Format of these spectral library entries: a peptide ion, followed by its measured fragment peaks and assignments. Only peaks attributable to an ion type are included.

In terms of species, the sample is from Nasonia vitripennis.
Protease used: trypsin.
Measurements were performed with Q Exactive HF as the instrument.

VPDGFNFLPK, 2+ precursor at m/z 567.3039
84.081	260	imm. K-NH3
86.097	999	imm. L/I
120.081	493	imm. F
129.102	417	y1-H2O+
130.086	103	y1-NH3+
147.113	224	y1+
169.133	198	a2+
185.093	103	int. PD-CO
197.128	121	b2+
213.087	217	int. PD
226.154	119	y2-H2O+
244.165	694	y2+
508.761	75	y9-H2O++
517.768	916	y9++
618.356	70	y5+
822.449	234	y7+
937.476	339	y8+
1034.529	108	y9+
Confidence: 99%